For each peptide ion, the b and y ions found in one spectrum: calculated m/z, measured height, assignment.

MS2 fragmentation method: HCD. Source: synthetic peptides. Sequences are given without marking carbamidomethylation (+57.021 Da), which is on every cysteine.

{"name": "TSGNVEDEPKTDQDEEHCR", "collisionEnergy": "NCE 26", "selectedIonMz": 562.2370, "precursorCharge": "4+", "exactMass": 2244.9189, "mass": [189.087, 236.608, 301.129, 335.150, 360.151, 365.650, 423.164, 459.220, 472.209, 487.193, 515.220, 553.562, 595.231, 596.576, 601.251, 629.599, 659.278, 667.613, 686.620, 707.804, 715.631, 730.294, 772.326, 829.839, 845.321, 894.360, 943.895], "I": [25, 4, 2, 3, 3, 4, 2, 2, 14, 5, 3, 9, 3, 25, 4, 31, 2, 14, 100, 25, 36, 3, 6, 26, 2, 46, 11], "annotation": ["b(2)", "y(3)^2+", "y(4)^2+", "y(2)", "b(4)", "y(5)^2+", "y(6)^2+", "b(5)", "y(3)", "y(7)^2+", "y(12)^3+", "y(13)^3+", "y(9)^2+", "y(14)^3+", "y(4)", "y(15)^3+", "y(10)^2+", "y(16)^3+", "y(17)^3+", "y(11)^2+", "y(18)^3+", "y(5)", "y(12)^2+", "y(13)^2+", "y(6)", "y(14)^2+", "y(15)^2+"]}

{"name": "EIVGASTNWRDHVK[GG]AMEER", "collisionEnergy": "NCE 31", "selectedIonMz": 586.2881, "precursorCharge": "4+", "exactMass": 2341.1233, "mass": [175.119, 243.134, 304.162, 439.213, 488.748, 489.244, 557.277, 557.786, 564.245, 595.953, 624.964, 635.282, 648.643, 667.650, 683.829, 692.841, 700.673, 733.363, 738.367, 785.881, 842.902, 877.420, 893.426, 936.942, 972.461, 976.488, 1000.971], "I": [3, 10, 8, 1, 4, 2, 3, 1, 2, 3, 20, 6, 17, 100, 2, 2, 46, 2, 2, 4, 5, 8, 5, 6, 3, 2, 8], "annotation": ["y(1)", "b(2)", "y(2)", "y(6)^2+", "y(7)^2+", "b(13)^3+", "y(8)^2+", "b(10)^2+", "y(4)", "y(13)^3+", "y(14)^3+", "y(5)", "y(15)^3+", "y(16)^3+", "b(12)^2+", "y(10)^2+", "y(17)^3+", "b(13)^2+", "y(18)^3+", "y(11)^2+", "y(12)^2+", "y(6)", "y(13)^2+", "y(14)^2+", "y(15)^2+", "y(7)", "y(16)^2+"]}

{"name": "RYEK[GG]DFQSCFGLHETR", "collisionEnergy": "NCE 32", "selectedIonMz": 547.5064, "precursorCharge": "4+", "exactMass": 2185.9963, "mass": [175.119, 271.638, 276.167, 320.172, 328.180, 346.180, 356.690, 403.693, 405.209, 430.225, 449.214, 461.215, 477.227, 510.240, 542.268, 553.756, 584.773, 617.785, 655.352, 712.374, 748.833, 806.379, 859.442, 953.448, 1019.473, 1106.505], "I": [15, 30, 40, 9, 3, 4, 13, 10, 38, 25, 42, 4, 12, 36, 80, 100, 4, 18, 19, 73, 9, 50, 53, 9, 16, 21], "annotation": ["y(1)", "y(4)^2+", "y(2)", "b(2)", "y(5)^2+", "b(4)^2+", "y(6)^2+", "b(5)^2+", "y(3)", "y(7)^2+", "b(3)", "y(11)^3+", "b(6)^2+", "y(8)^2+", "y(4)", "y(9)^2+", "b(8)^2+", "y(10)^2+", "y(5)", "y(6)", "y(12)^2+", "b(5)", "y(7)", "b(6)", "y(8)", "y(9)"]}

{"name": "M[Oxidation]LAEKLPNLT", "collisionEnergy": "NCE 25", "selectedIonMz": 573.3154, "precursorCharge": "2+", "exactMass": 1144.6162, "mass": [120.066, 261.127, 332.164, 347.193, 400.223, 444.245, 457.244, 461.206, 499.798, 513.786, 557.329, 589.301, 685.424, 702.385, 799.438, 814.467, 885.504, 913.481, 998.588, 1026.565], "I": [10, 57, 29, 1, 1, 38, 51, 10, 40, 71, 7, 6, 14, 37, 3, 40, 100, 51, 10, 10], "annotation": ["y(1)", "b(2)", "b(3)", "y(3)", "b(7)^2+", "y(4)", "b(8)^2+", "b(4)", "y(9)^2+", "b(9)^2+", "y(5)", "b(5)", "y(6)", "b(6)", "b(7)", "y(7)", "y(8)", "b(8)", "y(9)", "b(9)"]}

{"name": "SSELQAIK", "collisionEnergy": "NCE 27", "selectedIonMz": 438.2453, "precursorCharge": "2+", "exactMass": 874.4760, "mass": [147.113, 175.071, 260.197, 304.114, 331.234, 394.729, 417.198, 459.293, 545.257, 572.377, 616.294, 701.419, 788.451], "I": [29, 47, 12, 13, 23, 7, 4, 22, 1, 69, 4, 100, 25], "annotation": ["y(1)", "b(2)", "y(2)", "b(3)", "y(3)", "y(7)^2+", "b(4)", "y(4)", "b(5)", "y(5)", "b(6)", "y(6)", "y(7)"]}

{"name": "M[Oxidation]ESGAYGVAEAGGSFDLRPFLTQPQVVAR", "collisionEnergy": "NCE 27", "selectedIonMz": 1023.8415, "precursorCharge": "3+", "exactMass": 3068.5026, "mass": [175.119, 277.085, 364.117, 421.139, 492.176, 655.239, 669.404, 706.412, 712.261, 762.954, 797.463, 811.329, 820.468, 882.366, 894.002, 898.510, 937.518, 966.029, 994.539, 1011.409, 1030.058, 1082.446, 1094.579, 1130.098, 1179.632, 1208.143, 1255.716, 1289.674, 1325.193, 1353.703, 1397.220, 1461.741, 1524.901], "I": [3, 22, 9, 5, 16, 9, 5, 3, 5, 52, 1, 7, 3, 3, 2, 2, 4, 9, 37, 3, 43, 2, 36, 98, 23, 100, 7, 58, 12, 27, 28, 2, 3], "annotation": ["y(1)", "b(2)", "b(3)", "b(4)", "b(5)", "b(6)", "y(6)", "y(12)^2+", "b(7)", "y(13)^2+", "y(7)", "b(8)", "y(14)^2+", "b(9)", "y(15)^2+", "y(8)", "y(16)^2+", "y(17)^2+", "y(18)^2+", "b(10)", "y(19)^2+", "b(11)", "y(20)^2+", "y(21)^2+", "y(22)^2+", "y(23)^2+", "y(11)", "y(24)^2+", "y(25)^2+", "y(26)^2+", "y(27)^2+", "y(28)^2+", "y(13)"]}

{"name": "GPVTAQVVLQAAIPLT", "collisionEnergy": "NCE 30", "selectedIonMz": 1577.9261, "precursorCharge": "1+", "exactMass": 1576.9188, "mass": [426.235, 554.293, 653.362, 752.430, 865.514, 993.573, 1064.610, 1135.647, 1248.731], "I": [26, 49, 100, 89, 100, 50, 65, 97, 29], "annotation": ["b(5)", "b(6)", "b(7)", "b(8)", "b(9)", "b(10)", "b(11)", "b(12)", "b(13)"]}

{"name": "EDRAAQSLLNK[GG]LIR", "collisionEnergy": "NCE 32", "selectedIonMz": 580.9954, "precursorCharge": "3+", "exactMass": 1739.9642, "mass": [175.119, 288.203, 322.216, 336.159, 379.238, 379.675, 401.178, 401.287, 435.780, 436.217, 543.252, 643.425, 670.849, 671.311, 748.955, 757.468, 758.343, 870.552, 983.636, 984.511, 1070.668, 1098.554], "I": [25, 18, 3, 5, 9, 10, 3, 32, 10, 4, 7, 26, 5, 20, 3, 100, 52, 69, 6, 13, 9, 6], "annotation": ["y(1)", "y(2)", "y(4)^2+", "b(6)^2+", "y(5)^2+", "b(7)^2+", "b(3)", "y(3)", "y(6)^2+", "b(8)^2+", "b(5)", "y(4)", "b(11)^2+", "b(6)", "y(12)^2+", "y(5)", "b(7)", "y(6)", "y(7)", "b(9)", "y(8)", "b(10)"]}

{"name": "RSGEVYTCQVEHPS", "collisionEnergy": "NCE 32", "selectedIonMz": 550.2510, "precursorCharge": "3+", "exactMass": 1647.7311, "mass": [106.050, 203.103, 301.162, 340.162, 346.672, 397.196, 428.685, 430.204, 469.204, 477.211, 479.208, 529.273, 568.273, 692.336, 696.331, 793.384, 856.362, 953.415, 957.409, 1081.473, 1120.473], "I": [3, 40, 1, 19, 2, 17, 9, 43, 18, 10, 3, 100, 28, 62, 21, 20, 23, 5, 17, 5, 2], "annotation": ["y(1)", "y(2)", "b(3)", "y(3)", "b(6)^2+", "b(7)^2+", "y(7)^2+", "b(4)", "y(4)", "b(8)^2+", "y(8)^2+", "b(5)", "y(5)", "b(6)", "y(6)", "b(7)", "y(7)", "b(8)", "y(8)", "b(9)", "y(9)"]}

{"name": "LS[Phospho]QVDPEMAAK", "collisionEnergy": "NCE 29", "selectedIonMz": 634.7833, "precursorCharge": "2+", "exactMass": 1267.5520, "mass": [147.113, 218.150, 281.090, 289.187, 323.665, 409.148, 420.228, 549.270, 646.323, 761.350, 860.418, 988.477], "I": [10, 9, 5, 8, 3, 2, 9, 5, 100, 77, 37, 5], "annotation": ["y(1)", "y(2)", "b(2)", "y(3)", "y(6)^2+", "b(3)", "y(4)", "y(5)", "y(6)", "y(7)", "y(8)", "y(9)"]}

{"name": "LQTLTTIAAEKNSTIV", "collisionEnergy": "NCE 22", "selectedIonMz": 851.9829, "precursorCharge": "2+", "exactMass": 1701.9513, "mass": [231.170, 242.150, 332.218, 343.198, 419.250, 456.282, 533.293, 557.329, 642.862, 658.377, 661.388, 686.378, 731.412, 736.901, 771.461, 790.430, 793.443, 795.441, 842.498, 861.468, 913.535, 932.505, 1042.578, 1045.589, 1146.636, 1170.673, 1247.684, 1284.716, 1360.768, 1371.748, 1461.816, 1472.796], "I": [46, 56, 7, 34, 3, 18, 3, 18, 8, 16, 28, 13, 3, 57, 30, 31, 56, 2, 15, 52, 8, 100, 8, 25, 26, 3, 31, 5, 10, 10, 18, 25], "annotation": ["y(2)", "b(2)", "y(3)", "b(3)", "y(4)", "b(4)", "y(5)", "b(5)", "b(12)^2+", "b(6)", "y(6)", "b(13)^2+", "y(14)^2+", "b(14)^2+", "b(7)", "y(7)", "b(15)^2+", "y(15)^2+", "b(8)", "y(8)", "b(9)", "y(9)", "b(10)", "y(10)", "y(11)", "b(11)", "y(12)", "b(12)", "y(13)", "b(13)", "y(14)", "b(14)"]}

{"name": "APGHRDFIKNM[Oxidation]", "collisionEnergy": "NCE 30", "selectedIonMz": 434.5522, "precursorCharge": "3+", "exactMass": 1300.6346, "mass": [166.053, 169.097, 226.119, 280.096, 408.191, 470.239, 521.275, 538.769, 567.280, 615.806, 668.344], "I": [16, 11, 4, 23, 14, 5, 5, 23, 100, 33, 5], "annotation": ["y(1)", "b(2)", "b(3)", "y(2)", "y(3)", "y(7)^2+", "y(4)", "y(8)^2+", "y(9)^2+", "y(10)^2+", "y(5)"]}